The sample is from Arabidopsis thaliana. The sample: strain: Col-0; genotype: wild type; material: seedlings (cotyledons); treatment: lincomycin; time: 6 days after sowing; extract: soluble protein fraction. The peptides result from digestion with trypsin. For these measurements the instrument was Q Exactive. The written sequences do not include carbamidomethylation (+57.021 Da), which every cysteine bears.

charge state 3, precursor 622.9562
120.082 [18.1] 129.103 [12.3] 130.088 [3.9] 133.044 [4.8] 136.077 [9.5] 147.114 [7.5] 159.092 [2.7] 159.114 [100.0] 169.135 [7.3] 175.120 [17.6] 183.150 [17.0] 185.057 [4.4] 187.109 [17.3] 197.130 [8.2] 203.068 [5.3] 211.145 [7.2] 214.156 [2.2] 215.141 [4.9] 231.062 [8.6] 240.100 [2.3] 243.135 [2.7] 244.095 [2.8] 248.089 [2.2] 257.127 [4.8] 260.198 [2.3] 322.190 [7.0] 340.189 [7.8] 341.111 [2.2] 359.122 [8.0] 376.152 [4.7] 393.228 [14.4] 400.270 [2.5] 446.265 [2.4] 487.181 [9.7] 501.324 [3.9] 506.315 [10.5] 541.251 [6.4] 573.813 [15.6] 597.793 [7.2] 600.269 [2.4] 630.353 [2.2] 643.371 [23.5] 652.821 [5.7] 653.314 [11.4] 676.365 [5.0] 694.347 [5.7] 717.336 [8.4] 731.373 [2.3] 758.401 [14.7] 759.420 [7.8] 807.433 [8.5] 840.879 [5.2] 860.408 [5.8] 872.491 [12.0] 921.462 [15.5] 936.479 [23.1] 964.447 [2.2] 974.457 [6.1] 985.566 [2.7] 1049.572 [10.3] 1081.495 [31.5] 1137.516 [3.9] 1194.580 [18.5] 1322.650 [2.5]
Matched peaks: y1 +R at 175.120, y2 +F at 322.190, y3 +A at 393.228, y4 +L at 506.315, y5 +H at 643.371, y6 +D at 758.401, y7 +Y at 921.462, y8 +C at 1081.495, y8^2 at 541.251, y9 +L at 1194.580, y9^2 at 597.793, y10 +Q at 1322.650, y13^2 +DDQ at 840.879, b2 +SV at 187.109, y10-H2O^2 at 652.821, y10-NH3^2 at 653.314, y11-NH3^2 at 717.336, a2 at 159.114, int(DD-CO) at 203.068, int(DD) at 231.062, int(DQ) at 244.095, int(QQ) at 257.127, int(DDQ) at 359.122, int(DDQQ) at 487.181, immonium F at 120.082, immonium C(cam) at 133.044, immonium Y at 136.077
Top candidate: SVDDQQLCYDHLAFR, probability 99%
Modifications: only the fixed ones; Chemical formula: C80H119N23O27S; Calculated monoisotopic mass: 1865.8366 Da; Mass error: +5.4 ppm; Share of listed intensity explained: 63%; Backbone bonds with an ion: 11 of 14; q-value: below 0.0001; From protein: 2-oxoadipate dioxygenase/decarboxylase, chloroplastic (At1g07040, Q9LMJ7); Protein positions: 103-117; Species: Arabidopsis thaliana